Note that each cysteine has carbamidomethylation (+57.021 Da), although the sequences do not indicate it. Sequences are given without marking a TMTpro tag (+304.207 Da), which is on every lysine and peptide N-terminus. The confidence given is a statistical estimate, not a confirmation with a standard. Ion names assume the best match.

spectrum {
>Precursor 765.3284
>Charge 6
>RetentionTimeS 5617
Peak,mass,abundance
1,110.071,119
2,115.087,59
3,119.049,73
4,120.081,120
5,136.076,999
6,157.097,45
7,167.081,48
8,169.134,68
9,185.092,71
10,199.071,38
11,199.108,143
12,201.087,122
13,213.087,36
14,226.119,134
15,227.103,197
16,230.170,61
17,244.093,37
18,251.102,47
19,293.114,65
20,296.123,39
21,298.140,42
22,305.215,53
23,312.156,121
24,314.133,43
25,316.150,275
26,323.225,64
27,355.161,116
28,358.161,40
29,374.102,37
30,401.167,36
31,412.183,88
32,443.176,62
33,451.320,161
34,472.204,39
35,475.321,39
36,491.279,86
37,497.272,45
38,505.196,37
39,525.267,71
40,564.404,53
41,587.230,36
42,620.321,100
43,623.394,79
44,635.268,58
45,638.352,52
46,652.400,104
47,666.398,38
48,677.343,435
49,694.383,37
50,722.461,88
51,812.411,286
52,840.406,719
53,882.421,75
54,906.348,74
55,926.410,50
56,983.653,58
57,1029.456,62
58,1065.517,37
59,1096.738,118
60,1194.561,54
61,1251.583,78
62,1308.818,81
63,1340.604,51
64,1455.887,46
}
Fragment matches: y3 = 316.150 | b2 = 491.279 | b3 = 620.321 | b4 = 677.343 | b5 = 840.406 | b7 = 1065.517 | b8 = 1194.561 | b9 = 1251.583 | y2-H2O = 201.087 | y3-H2O = 298.140 | a5 = 812.411 | int PS-CO = 157.097 | int PS-H2O = 167.081 | int PS = 185.092 | int EP-CO = 199.108 | int DP = 213.087 | int PQ = 226.119 | int EP = 227.103 | int QD = 244.093 | int YE = 293.114 | int PSE-H2O = 296.123 | int PVD = 312.156 | int PSE = 314.133 | int PQE = 355.161 | int LED = 358.161 | int PSSE = 401.167 | int PQEG = 412.183 | int PSEE = 443.176 | int PSSEA = 472.204 | int LEDM[+15.9949] = 505.196 | int PQEGI = 525.267 | int PSSEAY = 635.268 | int PQEGIL = 638.352 | immonium Y = 136.076 | intact tag = 305.215
Best candidate: GEEGYPQEGILEDM[+15.9949]PVDPSSEAYEMPSEEGYQDYEPEA
Assignment confidence: 30%
Lower-ranked matches: GEEGYPQEGILEDMPVDPSSEAYEM[+15.9949]PSEEGYQDYEPEA (30%)
The site of the modification is ambiguous.
Neutral mass: 4585.927 Da

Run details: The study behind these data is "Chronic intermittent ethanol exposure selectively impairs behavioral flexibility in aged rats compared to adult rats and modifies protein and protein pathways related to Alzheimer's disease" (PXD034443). Sample species: Rattus norvegicus. Recorded for this sample: material: hippocampus; time: young adult (8 weeks old at start); tmt mix: ethanol gavage and water gavage rats; fraction: 20. For digestion, trypsin was used. The mass spectrometer used for acquisition was Q Exactive HF.